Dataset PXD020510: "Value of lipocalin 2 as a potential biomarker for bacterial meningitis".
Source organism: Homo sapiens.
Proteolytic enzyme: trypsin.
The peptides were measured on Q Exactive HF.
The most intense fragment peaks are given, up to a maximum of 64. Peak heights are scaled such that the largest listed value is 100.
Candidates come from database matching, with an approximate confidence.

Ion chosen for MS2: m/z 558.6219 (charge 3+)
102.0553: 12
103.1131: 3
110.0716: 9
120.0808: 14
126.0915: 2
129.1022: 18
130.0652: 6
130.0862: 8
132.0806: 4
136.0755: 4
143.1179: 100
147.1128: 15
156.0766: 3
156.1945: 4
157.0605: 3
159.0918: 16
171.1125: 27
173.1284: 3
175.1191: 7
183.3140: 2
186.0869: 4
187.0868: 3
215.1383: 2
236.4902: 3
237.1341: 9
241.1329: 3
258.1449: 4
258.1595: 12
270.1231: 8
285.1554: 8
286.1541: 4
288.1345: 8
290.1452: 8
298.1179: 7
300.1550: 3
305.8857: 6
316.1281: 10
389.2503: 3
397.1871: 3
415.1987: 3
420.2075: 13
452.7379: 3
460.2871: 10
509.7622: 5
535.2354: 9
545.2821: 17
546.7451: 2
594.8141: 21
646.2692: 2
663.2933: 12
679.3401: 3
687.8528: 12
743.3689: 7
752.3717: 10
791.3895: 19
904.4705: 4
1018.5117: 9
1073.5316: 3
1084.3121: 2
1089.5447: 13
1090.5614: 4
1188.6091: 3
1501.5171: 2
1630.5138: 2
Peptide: GLEWVANIKQDGSEK (0.99)
Chemical formula: C73H116N20O25
Error: +1.1 ppm
Intensity explained: 76%
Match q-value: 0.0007
Species: Homo sapiens
Neutral mass: 1672.844 Da
Labelled peaks: {"102.0553": "immonium E", "129.1022": "y1-H2O", "130.0862": "y1-NH3", "143.1179": "a2", "147.1128": "y1", "159.0918": "immonium W", "171.1125": "b2", "186.0869": "int(AN)", "258.1449": "y2-H2O", "258.1595": "int(WV-CO)", "285.1554": "int(VAN)", "286.1541": "int(WV)", "288.1345": "int(EW-CO)", "298.1179": "int(EW-H2O)", "300.1550": "b3", "316.1281": "int(EW)", "397.1871": "int(EWV-H2O)", "415.1987": "int(EWV)", "420.2075": "y4", "452.7379": "y8^2", "509.7622": "y9^2", "535.2354": "y5", "545.2821": "y10^2", "594.8141": "y11^2", "646.2692": "y6-NH3", "663.2933": "y6", "679.3401": "y12-NH3^2", "687.8528": "y12^2", "743.3689": "y13-H2O^2", "752.3717": "y13^2", "791.3895": "y7", "904.4705": "y8", "1018.5117": "y9", "1089.5447": "y10", "1188.6091": "y11"}